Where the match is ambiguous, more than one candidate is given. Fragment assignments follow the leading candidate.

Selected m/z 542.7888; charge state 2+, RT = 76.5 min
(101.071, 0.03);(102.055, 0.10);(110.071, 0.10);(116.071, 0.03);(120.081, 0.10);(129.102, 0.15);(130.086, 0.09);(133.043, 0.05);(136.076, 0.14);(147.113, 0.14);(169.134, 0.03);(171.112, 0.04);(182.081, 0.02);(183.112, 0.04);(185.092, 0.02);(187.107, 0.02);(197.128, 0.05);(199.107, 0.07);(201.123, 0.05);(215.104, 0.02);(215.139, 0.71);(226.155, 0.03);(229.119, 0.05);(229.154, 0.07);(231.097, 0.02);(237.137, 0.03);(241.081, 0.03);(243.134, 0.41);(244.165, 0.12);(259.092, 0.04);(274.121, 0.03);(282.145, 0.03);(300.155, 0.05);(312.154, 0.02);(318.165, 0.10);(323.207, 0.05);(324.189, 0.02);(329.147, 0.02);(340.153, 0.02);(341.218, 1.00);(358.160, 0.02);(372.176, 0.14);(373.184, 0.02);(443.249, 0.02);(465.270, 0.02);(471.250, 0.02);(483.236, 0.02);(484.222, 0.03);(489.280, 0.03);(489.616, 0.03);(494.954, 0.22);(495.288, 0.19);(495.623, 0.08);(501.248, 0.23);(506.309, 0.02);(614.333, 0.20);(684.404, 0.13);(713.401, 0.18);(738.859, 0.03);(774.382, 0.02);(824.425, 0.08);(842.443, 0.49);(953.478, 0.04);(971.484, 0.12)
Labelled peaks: imm E at 102.055; y1-H2O at 129.102; y1-NH3 at 130.086; imm C(cam) at 133.043; y1 at 147.113; int(EV-CO) at 201.123; a2 at 215.139; y2-H2O at 226.155; int(EV) at 229.119; int(EE-CO) at 231.097; int(EE-H2O) at 241.081; b2 at 243.134; y2 at 244.165; int(EE) at 259.092; int(LC[Carbamidomethyl]) at 274.121; y3-H2O at 323.207; y3-NH3 at 324.189; int(EEV-H2O) at 340.153; y3 at 341.218; int(EEV) at 358.160; b3 at 372.176; y4-H2O at 483.236; y4-NH3 at 484.222; y4 at 501.248; y5 at 614.333; y6 at 713.401; y7-H2O at 824.425; y7 at 842.443; y8-H2O at 953.478; y8 at 971.484
Shortlist:
- LEEVLC[Carbamidomethyl]PPK (prob. 99%)
Mods: carbamidomethylation on C6
Chemical formula: C48H81N11O15S
Precursor error: -0.4 ppm
Share of listed intensity explained: 71%
Cleavages seen: 8 of 8
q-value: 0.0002
Species: Homo sapiens

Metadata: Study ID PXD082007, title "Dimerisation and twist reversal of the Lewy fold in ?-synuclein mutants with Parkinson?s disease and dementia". Taxon: Homo sapiens. Cleaved with trypsin. Frag. method: HCD.